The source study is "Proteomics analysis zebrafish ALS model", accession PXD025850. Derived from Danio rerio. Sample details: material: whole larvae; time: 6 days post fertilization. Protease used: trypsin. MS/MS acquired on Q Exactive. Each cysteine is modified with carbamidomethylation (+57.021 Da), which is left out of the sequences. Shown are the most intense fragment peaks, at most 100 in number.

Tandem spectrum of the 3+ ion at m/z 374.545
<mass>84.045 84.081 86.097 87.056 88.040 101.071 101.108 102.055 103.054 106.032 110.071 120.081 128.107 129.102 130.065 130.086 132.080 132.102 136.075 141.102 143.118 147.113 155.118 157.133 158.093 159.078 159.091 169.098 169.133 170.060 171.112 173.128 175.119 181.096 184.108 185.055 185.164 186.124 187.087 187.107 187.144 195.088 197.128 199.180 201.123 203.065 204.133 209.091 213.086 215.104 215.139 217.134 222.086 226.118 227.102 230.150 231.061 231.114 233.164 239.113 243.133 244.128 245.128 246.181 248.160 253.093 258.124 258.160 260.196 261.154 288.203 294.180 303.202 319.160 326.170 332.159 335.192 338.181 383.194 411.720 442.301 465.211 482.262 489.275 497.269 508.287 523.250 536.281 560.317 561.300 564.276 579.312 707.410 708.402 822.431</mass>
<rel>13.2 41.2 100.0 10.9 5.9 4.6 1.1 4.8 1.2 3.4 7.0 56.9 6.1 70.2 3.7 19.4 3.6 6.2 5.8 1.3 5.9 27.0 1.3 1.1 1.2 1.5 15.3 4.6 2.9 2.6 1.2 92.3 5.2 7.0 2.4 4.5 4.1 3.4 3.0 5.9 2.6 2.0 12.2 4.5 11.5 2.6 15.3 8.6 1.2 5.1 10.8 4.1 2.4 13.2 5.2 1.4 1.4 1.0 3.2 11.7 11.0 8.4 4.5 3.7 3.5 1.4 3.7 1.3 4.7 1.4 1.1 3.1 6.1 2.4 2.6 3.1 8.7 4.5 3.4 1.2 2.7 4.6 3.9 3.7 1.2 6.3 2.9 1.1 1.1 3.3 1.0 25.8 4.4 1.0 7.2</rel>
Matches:
1) SLVDKPFSTK, 99%
Mods: none
Molecular formula: C51H84N12O16
Theoretical neutral mass: 1120.6128 Da
Cleavages seen: 8 of 9
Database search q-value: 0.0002
Peak assignments: 84.081: K-17 immonium, 86.097: L/I immonium, 88.040: D immonium, 101.108: K immonium, 120.081: F immonium, 129.102: y1-18, 130.086: y1-17, 147.113: y1, 173.128: a2, 187.107: internal VD-28, 201.123: b2, 215.104: internal VD, 217.134: internal PF-28, 230.150: y2-18, 244.128: internal DK, 245.128: internal PF, 248.160: y2, 332.159: internal PFS, 335.192: y3, 411.720: y7^2, 482.262: y4, 561.300: y5-18, 579.312: y5, 707.410: y6, 822.431: y7